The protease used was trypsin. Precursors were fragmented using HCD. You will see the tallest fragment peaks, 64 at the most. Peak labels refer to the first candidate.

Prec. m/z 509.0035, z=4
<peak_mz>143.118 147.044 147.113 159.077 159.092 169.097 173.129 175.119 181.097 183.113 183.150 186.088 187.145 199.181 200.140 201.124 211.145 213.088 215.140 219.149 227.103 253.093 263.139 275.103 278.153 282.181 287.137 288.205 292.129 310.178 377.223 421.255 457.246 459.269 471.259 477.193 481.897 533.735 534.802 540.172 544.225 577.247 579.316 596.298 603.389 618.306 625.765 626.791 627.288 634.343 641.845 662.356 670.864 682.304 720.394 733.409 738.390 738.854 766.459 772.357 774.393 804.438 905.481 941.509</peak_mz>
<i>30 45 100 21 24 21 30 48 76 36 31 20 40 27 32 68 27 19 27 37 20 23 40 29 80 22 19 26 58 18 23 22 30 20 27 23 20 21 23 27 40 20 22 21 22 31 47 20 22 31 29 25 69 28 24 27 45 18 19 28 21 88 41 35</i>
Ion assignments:
y1: 147.113
y2: 278.153
b2: 292.129
b11-NH3++: 625.765
b2-NH3: 275.103
b13++: 772.357
y3: 377.223
y5: 603.389
y6: 766.459
Proposed peptide: YQVSIHDN(deam)GDHYLLVMK (confidence 65%) / YQVSIHDNGDHYLLVMK at M+1 (confidence 5%)
A deamidated peptide is hard to tell from a heavier isotope of the unmodified one.